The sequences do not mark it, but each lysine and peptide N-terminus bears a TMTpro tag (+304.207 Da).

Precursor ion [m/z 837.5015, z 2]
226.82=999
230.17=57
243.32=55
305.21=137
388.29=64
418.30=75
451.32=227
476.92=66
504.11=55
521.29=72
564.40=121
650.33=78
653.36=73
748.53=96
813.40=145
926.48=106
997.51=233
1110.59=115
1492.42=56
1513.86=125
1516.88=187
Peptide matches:
1. SEEYLAILK - almost certain
Elemental formula: C65[13C]14H130N12[15N]4O22
Monoisotopic mass: 1672.9897 Da
Bonds covered: 7 of 8
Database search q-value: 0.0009
From protein: Putative disulphide-isomerase (Bd1341, Q6MNB8)
Order not shown by the fragments: S1-E2
Fragment matches: whole tag (305.21) | y1 (451.32) | b2 (521.29) | y2 (564.40) | b3 (650.33) | y4 (748.53) | b4 (813.40) | b5 (926.48) | b6 (997.51) | b7 (1110.59)

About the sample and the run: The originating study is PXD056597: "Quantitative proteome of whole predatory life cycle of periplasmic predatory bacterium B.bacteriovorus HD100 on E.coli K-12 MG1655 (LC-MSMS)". Material from Bdellovibrio bacteriovorus HD100 was analysed. Experimental condition: strain: HD100 and K-12 MG1655; material: cell pellet; genotype: wild type; medium: Ca/HEPES buffer. Proteolysis: trypsin. Measured on Orbitrap Fusion Lumos.